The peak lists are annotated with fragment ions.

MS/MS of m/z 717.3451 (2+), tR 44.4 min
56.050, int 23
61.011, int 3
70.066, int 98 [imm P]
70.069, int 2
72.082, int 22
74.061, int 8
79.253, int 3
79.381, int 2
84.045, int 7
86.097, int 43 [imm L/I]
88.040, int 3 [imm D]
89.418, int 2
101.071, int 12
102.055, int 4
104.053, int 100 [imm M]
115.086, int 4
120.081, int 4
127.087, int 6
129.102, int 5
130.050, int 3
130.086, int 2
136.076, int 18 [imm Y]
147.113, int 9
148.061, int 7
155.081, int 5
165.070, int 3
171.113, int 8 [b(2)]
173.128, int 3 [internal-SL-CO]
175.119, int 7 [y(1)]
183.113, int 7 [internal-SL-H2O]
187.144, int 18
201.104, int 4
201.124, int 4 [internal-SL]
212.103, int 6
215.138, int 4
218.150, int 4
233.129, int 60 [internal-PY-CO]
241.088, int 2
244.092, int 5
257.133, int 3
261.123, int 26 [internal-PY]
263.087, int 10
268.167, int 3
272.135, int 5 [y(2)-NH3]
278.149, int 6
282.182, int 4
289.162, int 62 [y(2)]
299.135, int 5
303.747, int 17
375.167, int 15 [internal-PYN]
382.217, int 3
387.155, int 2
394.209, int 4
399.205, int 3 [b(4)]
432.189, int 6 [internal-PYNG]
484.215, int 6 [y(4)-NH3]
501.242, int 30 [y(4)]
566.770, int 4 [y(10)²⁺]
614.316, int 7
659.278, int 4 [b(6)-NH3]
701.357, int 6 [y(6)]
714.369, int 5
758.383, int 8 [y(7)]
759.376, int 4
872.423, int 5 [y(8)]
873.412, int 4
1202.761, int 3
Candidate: LGMPYNGSLPDNR - 99%
Modified residues: none; Formula: C61H96N18O20S; Monoisotopic mass: 1432.6769 Da; Error: -0.9 ppm; Share of listed intensity explained: 67%; Bonds covered: 9 of 12; Protein match: MMPL family protein (FTRO_0061000, A0A3F3HG23); Species: Fructobacillus tropaeoli; Precursor neutral mass: 1432.676 Da; Order not shown by the fragments: L1-G2, S8-L9, P10-D11

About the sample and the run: Organism of origin: Fructobacillus tropaeoli. Proteins were cut into peptides with trypsin. Acquisition: HCD on Q Exactive HF.